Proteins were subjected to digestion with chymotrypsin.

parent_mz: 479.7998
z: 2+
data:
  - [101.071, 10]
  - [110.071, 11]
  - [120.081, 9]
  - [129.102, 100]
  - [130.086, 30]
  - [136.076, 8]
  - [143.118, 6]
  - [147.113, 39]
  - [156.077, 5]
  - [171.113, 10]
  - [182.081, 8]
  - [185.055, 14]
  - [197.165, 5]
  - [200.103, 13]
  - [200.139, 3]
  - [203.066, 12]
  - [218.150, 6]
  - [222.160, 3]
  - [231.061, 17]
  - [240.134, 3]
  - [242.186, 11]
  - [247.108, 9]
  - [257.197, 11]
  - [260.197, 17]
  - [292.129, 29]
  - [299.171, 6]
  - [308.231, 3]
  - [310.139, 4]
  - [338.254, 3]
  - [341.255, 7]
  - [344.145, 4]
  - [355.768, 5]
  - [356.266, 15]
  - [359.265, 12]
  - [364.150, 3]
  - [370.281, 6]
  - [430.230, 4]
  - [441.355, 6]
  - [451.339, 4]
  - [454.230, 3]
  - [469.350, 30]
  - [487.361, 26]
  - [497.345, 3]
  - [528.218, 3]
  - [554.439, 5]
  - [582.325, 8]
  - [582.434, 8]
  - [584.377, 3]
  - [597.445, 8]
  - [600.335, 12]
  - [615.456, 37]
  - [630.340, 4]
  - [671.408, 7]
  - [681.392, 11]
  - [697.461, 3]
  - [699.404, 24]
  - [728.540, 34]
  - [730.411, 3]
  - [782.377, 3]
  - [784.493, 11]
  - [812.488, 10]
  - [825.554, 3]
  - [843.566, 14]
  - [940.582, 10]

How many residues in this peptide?
8 residues long.

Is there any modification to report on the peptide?
No modifications to list.

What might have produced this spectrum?
DDIKKVIK
Estimated probability: 0.99

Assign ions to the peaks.
129.102: y1-18; 130.086: y1-17; 147.113: y1; 203.066: a2; 231.061: b2; 242.186: y2-18; 257.197: int. KK; 260.197: y2; 308.231: y5^2; 341.255: y3-18; 344.145: b3; 356.266: int. KKV; 359.265: y3; 370.281: int. IKK; 454.230: b4-18; 469.350: y4-18; 487.361: y4; 582.325: b5-18; 600.335: b5; 615.456: y5; 671.408: a6; 681.392: b6-18; 699.404: b6; 728.540: y6; 784.493: a7; 812.488: b7; 825.554: y7-18; 843.566: y7

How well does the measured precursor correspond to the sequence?
That is an error of -0.9 ppm, since the calculated m/z is 479.8002.

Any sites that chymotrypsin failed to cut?
There are none.

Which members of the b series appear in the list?
b2, b3, b5, b6 and b7.